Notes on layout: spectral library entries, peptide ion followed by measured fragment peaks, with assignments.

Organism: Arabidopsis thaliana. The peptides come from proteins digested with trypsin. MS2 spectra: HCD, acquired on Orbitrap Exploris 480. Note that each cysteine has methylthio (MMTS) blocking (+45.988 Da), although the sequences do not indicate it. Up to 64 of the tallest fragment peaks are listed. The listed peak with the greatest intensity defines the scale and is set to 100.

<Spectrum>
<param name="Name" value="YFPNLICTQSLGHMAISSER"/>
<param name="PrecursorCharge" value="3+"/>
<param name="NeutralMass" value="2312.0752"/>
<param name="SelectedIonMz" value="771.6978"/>
<mzs>120.081 129.103 136.076 147.113 159.092 167.082 175.120 184.108 199.181 200.140 212.104 216.099 227.286 227.302 228.135 238.123 283.145 311.140 325.188 341.220 391.193 393.250 410.276 438.272 465.728 478.226 493.202 591.310 594.297 598.145 658.325 662.349 662.983 668.325 708.303 708.851 713.294 718.017 750.330 773.304 774.841 782.186 783.349 793.386 824.049 839.888 850.236 868.376 896.431 930.450 953.455 987.469 1001.984 1054.982 1092.368 1100.556 1187.586 1315.645 1416.693 1565.678 1567.680 1678.789 1782.690 2140.976</mzs>
<intensities>45.8 10.4 85.5 5.2 9.0 10.9 16.3 16.4 7.4 9.7 100.0 5.8 14.8 47.1 7.0 6.1 87.6 14.9 76.5 6.0 6.9 25.1 9.6 13.8 13.0 26.8 5.3 20.7 11.5 5.4 7.9 28.3 5.2 8.8 5.2 14.7 6.5 5.4 6.2 5.7 5.6 5.0 73.0 48.0 6.4 34.8 11.0 5.1 21.6 26.2 19.3 60.3 27.6 5.1 6.1 26.6 32.2 13.0 15.6 27.1 7.9 7.3 5.3 6.2</intensities>
<annotation>"immonium F" "" "immonium Y" "" "" "" "y1" "int PN-CO" "" "int NL-CO" "int PN" "int QS" "" "" "int NL" "" "a2" "b2" "int PNL" "int NLI" "y3" "" "" "int PNLI" "y8²⁺" "y4" "" "y5" "y11²⁺" "" "y12²⁺" "y6" "" "y18³⁺" "" "y13²⁺" "" "" "" "" "y14-NH3²⁺" "" "y14²⁺" "y7" "" "y15²⁺" "" "" "y16²⁺" "y8" "y17²⁺" "y9" "y18²⁺" "" "" "y10" "y11" "y12" "y13" "y14" "" "y15" "" ""</annotation>
</Spectrum>
P(correct): 99%

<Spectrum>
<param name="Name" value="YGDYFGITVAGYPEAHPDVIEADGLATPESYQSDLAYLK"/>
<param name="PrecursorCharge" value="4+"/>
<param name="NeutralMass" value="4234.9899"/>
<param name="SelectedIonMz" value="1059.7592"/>
<mzs>130.087 136.076 147.113 173.093 199.108 227.103 227.299 260.198 314.136 336.120 423.262 471.189 483.190 494.299 605.256 607.384 608.389 646.252 653.295 698.347 698.847 703.277 707.352 757.873 788.368 798.351 807.319 809.446 816.360 859.434 885.385 899.398 937.503 988.479 998.461 1017.488 1083.516 1087.524 1100.564 1145.542 1148.038 1154.508 1174.541 1187.596 1231.564 1232.568 1239.617 1267.587 1269.582 1280.606 1316.636 1394.633 1395.660 1413.693 1451.653 1465.669 1514.738 1516.738 1522.689 1568.765 1585.781 1635.784 1722.802 1835.885</mzs>
<intensities>6.5 30.5 13.2 6.9 14.1 21.6 52.0 12.9 11.6 22.2 12.8 11.9 8.3 7.8 7.5 7.8 9.8 9.7 8.8 9.8 10.0 5.8 62.3 17.8 10.9 7.5 6.8 16.6 15.4 5.7 6.2 8.2 11.7 6.0 8.5 6.9 6.8 6.5 21.0 5.5 8.0 7.3 10.0 26.4 6.5 8.1 6.8 5.9 14.8 6.6 16.8 10.7 7.0 100.0 7.3 6.9 7.6 8.5 11.4 6.2 9.4 9.6 12.5 5.9</intensities>
<annotation>"y1-NH3" "immonium Y" "y1" "int AT" "int TP" "int PE" "" "y2" "int PES" "b3" "y3" "" "int GDYF" "y4" "int PESYQ" "y5" "" "b5" "" "y12-H2O²⁺" "y12-H2O²⁺ 13C" "b6" "y12²⁺" "y13²⁺" "a7" "b7-H2O" "" "y7" "b7" "" "" "b8-H2O" "y8" "" "b9-H2O" "" "b20²⁺" "" "y9" "" "b21²⁺" "" "b22-H2O²⁺" "y10" "" "" "" "" "b24²⁺" "" "y11" "" "" "y12" "" "" "y13" "" "" "y14-NH3" "y14" "" "" ""</annotation>
</Spectrum>
P(correct): 98%

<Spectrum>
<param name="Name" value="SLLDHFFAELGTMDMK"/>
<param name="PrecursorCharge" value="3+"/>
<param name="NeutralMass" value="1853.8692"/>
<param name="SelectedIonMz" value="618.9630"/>
<mzs>120.081 122.010 129.103 130.087 147.113 157.098 159.077 173.129 199.108 201.088 201.124 227.104 227.291 227.307 232.141 253.094 278.154 285.136 315.646 348.124 366.179 387.134 390.145 393.181 404.189 405.146 416.723 460.187 478.107 513.247 524.222 533.233 538.301 566.294 591.193 608.218 625.268 630.286 651.225 660.316 664.281 682.291 685.368 713.362 723.245 731.354 777.364 779.283 795.375 822.313 860.430 878.350 879.340 906.409 924.420 931.471 960.399 977.427 978.405 995.463 1060.514 1092.444 1142.524 1289.601</mzs>
<intensities>18.1 18.2 58.9 6.8 12.1 16.1 4.7 69.8 6.7 6.0 16.6 6.6 21.4 5.5 42.7 7.3 32.8 6.9 51.1 5.8 16.1 7.8 6.5 14.8 22.0 10.8 5.2 4.7 4.8 6.3 13.3 22.9 7.6 10.9 5.1 6.5 15.3 100.0 5.3 6.9 13.8 71.1 6.7 24.5 10.8 6.7 5.3 77.8 20.9 4.8 19.6 34.8 22.5 5.1 7.0 24.3 6.8 9.8 17.3 5.0 34.6 16.2 6.5 5.0</intensities>
<annotation>"immonium F" "" "y1-H2O" "y1-NH3" "y1" "" "" "a2" "" "" "b2" "" "" "" "" "" "y2" "" "" "int TMD" "int LDH" "" "" "y3" "" "int GTMD" "" "" "" "int LDHF" "y4" "" "a5" "b5" "" "" "y5" "" "" "" "y6-H2O" "y6" "a6" "b6" "" "" "y7-H2O" "" "y7" "" "b7" "" "" "y8-H2O" "y8" "b8" "" "" "" "y9" "b9" "" "y10" "y11"</annotation>
</Spectrum>
P(correct): 99%

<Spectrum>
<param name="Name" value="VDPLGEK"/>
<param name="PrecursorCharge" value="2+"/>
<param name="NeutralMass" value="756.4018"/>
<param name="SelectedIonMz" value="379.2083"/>
<mzs>120.081 129.102 130.087 136.076 141.103 143.118 144.075 147.113 169.098 170.061 175.120 183.150 185.093 185.165 187.108 191.118 201.124 211.145 213.088 215.103 227.290 227.305 240.135 248.161 251.444 255.145 258.146 262.140 268.167 272.161 276.155 312.157 326.171 333.178 344.650 369.215 375.236 397.209 415.220 446.262 456.247 525.305 529.348 543.315 546.294 589.331 658.342 658.406 660.370</mzs>
<intensities>5.9 12.5 5.9 1.5 5.1 6.9 1.3 14.0 31.2 6.6 2.0 18.2 2.5 2.2 48.2 3.2 2.3 11.6 2.0 28.5 6.5 3.3 2.5 1.3 1.4 1.3 4.7 2.2 7.7 45.7 2.8 2.4 2.3 37.3 1.6 4.9 4.4 14.2 5.2 29.9 2.9 5.0 2.6 100.0 1.5 4.0 19.1 1.4 4.8</intensities>
<annotation>"" "y1-H2O" "y1-NH3" "" "" "" "" "y1" "" "" "" "int PL-CO" "int DP-CO" "" "a2" "" "" "int PL" "int DP" "b2" "" "" "" "" "" "" "y2-H2O" "" "int PLG" "y5²⁺" "y2" "b3" "int DPL" "y3" "" "" "" "int PLGE" "" "y4" "" "y5-H2O" "" "y5" "" "" "y6" "" ""</annotation>
</Spectrum>
P(correct): 99%

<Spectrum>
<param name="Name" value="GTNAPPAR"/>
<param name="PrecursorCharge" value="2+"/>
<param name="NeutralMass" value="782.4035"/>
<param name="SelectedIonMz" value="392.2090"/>
<mzs>121.687 128.401 129.551 131.082 141.066 158.093 159.077 175.120 186.089 220.635 227.296 255.110 264.240 273.120 283.141 292.880 316.163 343.210 368.962 380.232 402.919 423.235 440.263 440.302 511.300 608.318 625.341</mzs>
<intensities>4.3 3.9 3.5 15.0 11.7 11.1 6.9 10.2 5.1 18.7 33.6 19.8 3.8 10.0 4.5 4.1 5.0 22.8 3.9 7.2 4.5 10.2 100.0 5.7 21.3 10.1 31.9</intensities>
<annotation>"" "" "" "a2" "b2-H2O" "y1-NH3" "b2" "y1" "int NA" "y4²⁺" "" "b3-H2O" "" "b3" "int NAP" "" "" "y3" "" "" "" "y4-NH3" "y4" "" "y5" "y6-NH3" "y6"</annotation>
</Spectrum>
P(correct): 99%